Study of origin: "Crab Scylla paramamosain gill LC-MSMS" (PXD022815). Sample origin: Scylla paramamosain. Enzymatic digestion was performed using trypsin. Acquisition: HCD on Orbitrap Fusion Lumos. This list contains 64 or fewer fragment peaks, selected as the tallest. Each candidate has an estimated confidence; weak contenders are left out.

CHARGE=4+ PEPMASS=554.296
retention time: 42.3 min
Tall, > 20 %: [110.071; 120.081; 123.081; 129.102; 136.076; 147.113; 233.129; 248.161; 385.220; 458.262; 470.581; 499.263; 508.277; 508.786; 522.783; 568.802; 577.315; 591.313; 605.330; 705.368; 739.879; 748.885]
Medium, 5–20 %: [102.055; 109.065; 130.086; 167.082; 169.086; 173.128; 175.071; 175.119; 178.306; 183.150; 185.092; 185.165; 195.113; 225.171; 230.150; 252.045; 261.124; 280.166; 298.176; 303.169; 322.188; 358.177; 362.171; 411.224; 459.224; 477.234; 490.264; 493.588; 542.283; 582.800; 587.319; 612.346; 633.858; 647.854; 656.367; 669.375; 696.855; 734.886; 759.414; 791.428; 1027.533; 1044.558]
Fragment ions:
- 102.06: imm E
- 110.07: imm H
- 120.08: imm F
- 129.10: y1-H2O
- 130.09: y1-NH3
- 136.08: imm Y
- 147.11: y1
- 195.11: internal-PP
- 230.15: y2-H2O
- 233.13: internal-PY-CO
- 248.16: y2
- 261.12: internal-PY
- 280.17: internal-SLP-H2O
- 298.18: internal-SLP
- 303.17: y5++
- 358.18: internal-PPY
- 362.17: internal-PYT
- 385.22: b3
- 411.22: y3
- 458.26: b7++
- 459.22: internal-PPYT
- 470.58: b11+++
- 490.26: y4-H2O
- 499.26: b4
- 508.28: y4
- 522.78: b8++
- 582.80: b9-NH3++
- 587.32: y5-H2O
- 591.31: b9++
- 605.33: y5
- 612.35: b5
- 647.85: b10++
- 696.86: b11-NH3++
- 705.37: b11++
- 739.88: b12-H2O++
- 748.89: b12++
- 759.41: b6
- 1027.53: b8-NH3
- 1044.56: b8
Peptide call: RIDNIFREHIDSLPPYTK [0.99]
Mods: none
Intensity explained: 73%
Precursor neutral mass: 2213.155 Da
Residues whose order the peaks leave open: R1-D3